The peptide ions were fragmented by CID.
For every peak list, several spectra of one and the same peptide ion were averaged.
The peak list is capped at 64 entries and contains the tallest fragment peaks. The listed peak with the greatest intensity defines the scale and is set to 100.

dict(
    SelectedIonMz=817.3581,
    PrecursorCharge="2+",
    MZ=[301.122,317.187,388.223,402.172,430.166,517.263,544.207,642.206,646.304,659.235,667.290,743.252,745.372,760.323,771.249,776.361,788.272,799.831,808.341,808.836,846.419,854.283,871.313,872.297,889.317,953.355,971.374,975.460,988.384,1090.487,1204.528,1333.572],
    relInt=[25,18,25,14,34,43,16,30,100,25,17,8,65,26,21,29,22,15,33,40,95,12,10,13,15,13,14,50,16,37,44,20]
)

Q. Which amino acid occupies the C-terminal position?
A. R = arginine.

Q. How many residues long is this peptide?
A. Its length is 15 residues.

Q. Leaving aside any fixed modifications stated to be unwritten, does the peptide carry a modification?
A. No, none to report.

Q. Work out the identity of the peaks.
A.
m/z 317.187: y3
m/z 388.223: y4
m/z 517.263: y5
m/z 646.304: y6
m/z 745.372: y7
m/z 846.419: y8
m/z 975.460: y9
m/z 1090.487: y10
m/z 1204.528: y11
m/z 1333.572: y12
m/z 667.290: y12++
m/z 760.323: y13++
m/z 301.122: b3
m/z 430.166: b4
m/z 544.207: b5
m/z 659.235: b6
m/z 788.272: b7
m/z 889.317: b8
m/z 988.384: b9
m/z 642.206: b6-NH3
m/z 771.249: b7-NH3
m/z 871.313: b8-H2O
m/z 872.297: b8-NH3
m/z 402.172: a4
m/z 808.341: p-H2O++
m/z 808.836: p-NH3++

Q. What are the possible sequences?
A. GGWENDETVEEAAAR
Match confidence: very strong, 99%

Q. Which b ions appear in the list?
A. b3, b4, b5, b6, b7, b8 and b9.

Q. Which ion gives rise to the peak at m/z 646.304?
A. You are looking at y6 at m/z 646.304, which corresponds to the last 6 residues (EEAAAR), charge 1+.

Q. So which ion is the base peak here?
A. It is y6 at m/z 646.304: the last 6 residues (EEAAAR), charge 1+.